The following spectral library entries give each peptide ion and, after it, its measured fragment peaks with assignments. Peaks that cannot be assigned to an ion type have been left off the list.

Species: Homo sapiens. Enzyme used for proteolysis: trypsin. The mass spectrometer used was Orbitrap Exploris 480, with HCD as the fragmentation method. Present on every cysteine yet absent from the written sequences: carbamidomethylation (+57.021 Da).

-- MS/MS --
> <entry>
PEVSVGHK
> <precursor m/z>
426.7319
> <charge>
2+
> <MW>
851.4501
    Peak m/z     Relative   Annotation
     110.071          100        Imm-H
     626.366           73           y6
     227.102           58           b2
     755.402           57           y7
     199.107           47           a2
     527.291           33           y5
     147.112           19           y1
     129.102           16       y1-H2O
     737.385           14       y7-H2O
     341.192           14           y3
     440.264           13           y4
     608.350           12       y6-H2O
     130.086           12       y1-NH3
     417.727           10      p-H2O++
     326.172           10           b3
     509.282            8       y5-H2O
     284.172            8           y2
     381.187            8    int. SVGH
     266.159            6       y2-H2O
Conf.: confident